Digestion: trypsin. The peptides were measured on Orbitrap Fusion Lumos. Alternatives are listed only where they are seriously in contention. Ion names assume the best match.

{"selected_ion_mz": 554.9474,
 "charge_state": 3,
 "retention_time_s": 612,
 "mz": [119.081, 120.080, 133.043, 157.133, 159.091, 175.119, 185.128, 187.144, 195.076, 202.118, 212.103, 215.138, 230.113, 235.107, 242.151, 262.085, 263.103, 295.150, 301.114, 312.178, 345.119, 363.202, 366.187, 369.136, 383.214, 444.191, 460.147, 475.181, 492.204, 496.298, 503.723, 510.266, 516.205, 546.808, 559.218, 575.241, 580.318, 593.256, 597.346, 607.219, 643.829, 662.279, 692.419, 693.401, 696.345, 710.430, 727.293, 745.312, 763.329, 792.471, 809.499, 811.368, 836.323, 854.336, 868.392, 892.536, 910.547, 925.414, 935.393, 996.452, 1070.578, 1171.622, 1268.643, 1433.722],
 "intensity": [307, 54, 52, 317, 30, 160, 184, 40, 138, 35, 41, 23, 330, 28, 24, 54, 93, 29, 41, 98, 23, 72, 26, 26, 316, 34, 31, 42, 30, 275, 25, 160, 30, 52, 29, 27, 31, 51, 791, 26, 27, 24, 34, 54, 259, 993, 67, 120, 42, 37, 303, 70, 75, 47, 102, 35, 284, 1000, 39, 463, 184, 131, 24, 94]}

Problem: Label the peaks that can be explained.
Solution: 175.119 [y1 +R], 312.178 [y2 +H], 383.214 [y3 +A], 496.298 [y4 +I], 597.346 [y5 +T], 710.430 [y6 +L], 809.499 [y7 +V], 910.547 [y8 +T], 1070.578 [y9 +C[Carbamidomethyl]], 1171.622 [y10 +T], 643.829 [y11 2+ +D], 1433.722 [y12 +F], 230.113 [b2 +TQ], 492.204 [b4 +FD], 593.256 [b5 +T], 854.336 [b7 +C[Carbamidomethyl]T], 295.150 [y2-NH3], 366.187 [y3-NH3], 580.318 [y5-NH3], 692.419 [y6-H2O], 693.401 [y6-NH3], 792.471 [y7-NH3], 892.536 [y8-H2O], 1268.643 [y11-H2O], 212.103 [b2-H2O], 475.181 [b4-NH3], 575.241 [b5-H2O], 836.323 [b7-H2O], 935.393 [b8-H2O], 202.118 [a2], 157.133 [internal-IA-CO], 185.128 [internal-IA], 187.144 [internal-LT-CO], 215.138 [internal-LT], 235.107 [internal-FD-CO], 262.085 [internal-TC[Carbamidomethyl]], 263.103 [internal-FD], 120.080 [imm. F], 133.043 [imm. C(cam)]

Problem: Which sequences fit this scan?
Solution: {"TQFDTC[Carbamidomethyl]TVLTIAHR": 0.99}

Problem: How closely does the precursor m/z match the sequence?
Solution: Calculation gives m/z 554.9471, hence an error of +0.5 ppm.

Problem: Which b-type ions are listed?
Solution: b2, b4, b5 and b7.